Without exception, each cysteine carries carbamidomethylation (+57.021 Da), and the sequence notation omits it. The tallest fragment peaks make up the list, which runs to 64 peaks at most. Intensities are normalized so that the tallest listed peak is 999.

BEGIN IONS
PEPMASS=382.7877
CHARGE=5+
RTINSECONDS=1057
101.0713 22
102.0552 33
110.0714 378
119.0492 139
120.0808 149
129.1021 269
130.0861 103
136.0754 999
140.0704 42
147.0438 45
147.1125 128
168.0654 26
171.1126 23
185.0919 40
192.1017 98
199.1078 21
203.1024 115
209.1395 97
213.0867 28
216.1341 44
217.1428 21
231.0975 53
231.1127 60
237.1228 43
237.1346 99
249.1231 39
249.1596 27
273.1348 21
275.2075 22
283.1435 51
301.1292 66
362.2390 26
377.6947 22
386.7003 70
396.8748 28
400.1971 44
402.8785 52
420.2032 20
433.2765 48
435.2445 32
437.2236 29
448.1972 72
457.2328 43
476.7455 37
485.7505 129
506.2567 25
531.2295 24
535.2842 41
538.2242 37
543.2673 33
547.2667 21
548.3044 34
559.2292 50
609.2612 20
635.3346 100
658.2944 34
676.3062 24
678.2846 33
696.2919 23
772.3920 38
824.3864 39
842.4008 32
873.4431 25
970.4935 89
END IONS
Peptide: YTEFYHVPTHSDASKK
Confidence: secure
PTMs: none
Calculated mass: 1908.9006 Da
Share of listed intensity explained: 79%
Bond coverage: 13 of 15
Organism: Homo sapiens
Ions assigned:
mz,ion
102.0552,immonium E
110.0714,immonium H
120.0808,immonium F
129.1021,y1-H2O
130.0861,y1-NH3
136.0754,immonium Y
147.1125,y1
171.1126,int(PT-CO)
199.1078,int(PT)
203.1024,int(TE-CO)
209.1395,int(HV-CO)
213.0867,int(TE-H2O)
216.1341,int(SK)
217.1428,y4 2+
231.0975,int(TE)
237.1228,a2
237.1346,int(HV)
273.1348,int(YH-CO)
275.2075,y2
301.1292,int(YH)
362.2390,y3
377.6947,y7-H2O 2+
386.7003,y7 2+
400.1971,int(YHV)
402.8785,y11 3+
433.2765,y4
437.2236,y8 2+
448.1972,int(FYH)
457.2328,y12 3+
476.7455,y9-H2O 2+
485.7505,y9 2+
506.2567,y13 3+
535.2842,y10 2+
538.2242,int(PTHSD)
547.2667,int(FYHV)
548.3044,y5
609.2612,int(PTHSDA)
635.3346,y6
772.3920,y7
873.4431,y8
970.4935,y9

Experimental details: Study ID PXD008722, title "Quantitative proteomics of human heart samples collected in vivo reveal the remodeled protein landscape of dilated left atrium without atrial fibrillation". The sample was obtained from Homo sapiens. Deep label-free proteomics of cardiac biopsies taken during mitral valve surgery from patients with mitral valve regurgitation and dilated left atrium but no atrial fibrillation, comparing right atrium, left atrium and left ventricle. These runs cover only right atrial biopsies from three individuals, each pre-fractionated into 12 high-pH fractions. The sample: material: right atrium biopsy; clinical group: mitral valve regurgitation; fraction: 4. Digestion: trypsin. Acquisition: HCD on Q Exactive.